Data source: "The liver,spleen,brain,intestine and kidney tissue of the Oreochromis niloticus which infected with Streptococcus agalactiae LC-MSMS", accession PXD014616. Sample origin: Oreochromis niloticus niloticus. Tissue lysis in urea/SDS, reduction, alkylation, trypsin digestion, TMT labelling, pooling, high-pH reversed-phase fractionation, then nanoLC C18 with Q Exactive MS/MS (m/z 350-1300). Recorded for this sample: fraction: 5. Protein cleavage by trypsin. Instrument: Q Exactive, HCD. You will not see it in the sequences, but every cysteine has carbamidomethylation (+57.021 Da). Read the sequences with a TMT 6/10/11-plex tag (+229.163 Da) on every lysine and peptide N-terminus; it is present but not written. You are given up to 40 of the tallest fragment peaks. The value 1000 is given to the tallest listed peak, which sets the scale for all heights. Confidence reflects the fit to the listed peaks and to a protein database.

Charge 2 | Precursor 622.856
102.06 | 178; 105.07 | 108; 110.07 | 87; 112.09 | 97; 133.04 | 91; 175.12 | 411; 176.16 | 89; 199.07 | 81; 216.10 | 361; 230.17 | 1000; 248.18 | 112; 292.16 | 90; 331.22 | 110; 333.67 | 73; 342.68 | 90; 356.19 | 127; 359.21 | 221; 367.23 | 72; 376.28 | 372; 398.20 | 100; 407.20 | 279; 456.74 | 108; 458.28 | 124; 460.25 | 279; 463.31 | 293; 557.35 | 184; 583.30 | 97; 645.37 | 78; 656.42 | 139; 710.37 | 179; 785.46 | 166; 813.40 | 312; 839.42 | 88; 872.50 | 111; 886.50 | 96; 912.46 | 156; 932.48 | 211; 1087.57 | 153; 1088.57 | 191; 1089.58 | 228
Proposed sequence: EVVVESPTR, probability 0.99
Formula: C51[13C]4H94N13[15N]O18; Monoisotopic mass: 1243.6975 Da; Intensity explained: 44%; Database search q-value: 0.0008; Source protein: Nucleoporin 210 (NUP210, A0A669D7F8); Position in protein: 1546-1554
Marked peaks:
* 175.12 = y1
* 460.25 = y4
* 886.50 = y8
* 359.21 = b1
* 458.28 = b2
* 557.35 = b3
* 656.42 = b4
* 785.46 = b5
* 872.50 = b6
* 356.19 = y3-NH3
* 331.22 = a1
* 102.06 = Imm-E
* 112.09 = Imm-R-NH3
* 230.17 = cleaved tag